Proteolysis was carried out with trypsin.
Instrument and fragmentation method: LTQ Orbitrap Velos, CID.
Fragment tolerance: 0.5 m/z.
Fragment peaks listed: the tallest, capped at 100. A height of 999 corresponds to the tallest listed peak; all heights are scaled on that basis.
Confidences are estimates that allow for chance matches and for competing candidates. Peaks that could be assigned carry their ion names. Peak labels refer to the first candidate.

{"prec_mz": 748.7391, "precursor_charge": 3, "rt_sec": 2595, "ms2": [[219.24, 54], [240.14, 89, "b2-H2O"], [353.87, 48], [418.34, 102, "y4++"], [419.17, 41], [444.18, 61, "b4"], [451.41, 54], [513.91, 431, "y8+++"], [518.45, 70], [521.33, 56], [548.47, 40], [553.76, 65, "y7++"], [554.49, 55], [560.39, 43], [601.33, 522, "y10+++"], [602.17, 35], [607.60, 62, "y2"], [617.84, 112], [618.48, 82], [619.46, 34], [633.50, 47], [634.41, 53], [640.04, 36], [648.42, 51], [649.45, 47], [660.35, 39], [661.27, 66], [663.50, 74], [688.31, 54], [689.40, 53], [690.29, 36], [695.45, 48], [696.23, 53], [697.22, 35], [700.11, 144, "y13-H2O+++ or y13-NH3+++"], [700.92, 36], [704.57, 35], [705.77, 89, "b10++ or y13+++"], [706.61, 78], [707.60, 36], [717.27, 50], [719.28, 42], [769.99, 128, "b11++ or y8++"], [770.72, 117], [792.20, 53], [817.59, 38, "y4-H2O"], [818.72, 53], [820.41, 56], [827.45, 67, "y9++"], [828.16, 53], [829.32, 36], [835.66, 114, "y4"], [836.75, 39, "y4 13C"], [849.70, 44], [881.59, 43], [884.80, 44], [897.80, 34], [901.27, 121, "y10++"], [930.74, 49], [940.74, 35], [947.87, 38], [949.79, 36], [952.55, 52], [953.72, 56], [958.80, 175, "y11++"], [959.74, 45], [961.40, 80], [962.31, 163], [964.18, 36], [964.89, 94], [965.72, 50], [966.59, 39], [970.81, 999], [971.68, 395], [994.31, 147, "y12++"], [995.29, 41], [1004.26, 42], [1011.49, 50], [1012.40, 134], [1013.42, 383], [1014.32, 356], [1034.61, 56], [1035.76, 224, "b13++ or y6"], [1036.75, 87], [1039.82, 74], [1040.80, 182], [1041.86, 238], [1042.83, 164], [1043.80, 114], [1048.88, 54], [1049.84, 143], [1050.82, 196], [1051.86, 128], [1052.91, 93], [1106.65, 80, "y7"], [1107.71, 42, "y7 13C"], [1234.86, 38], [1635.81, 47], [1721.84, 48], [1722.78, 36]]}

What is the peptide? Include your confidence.
[+42.0106]-SQADFDK[+304.2054]AAEEVK[+304.2054]R (99%)

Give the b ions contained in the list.
b4.

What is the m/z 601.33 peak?
m/z 601.33 corresponds to y10+++, i.e. the last 10 residues (FDKAAEEVKR), charge 3+.

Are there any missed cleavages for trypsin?
It contains 2, located after K7 and K13.

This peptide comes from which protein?
Acyl-CoA-binding protein (Dbi, P11030, Rattus norvegicus), residues 2 to 15.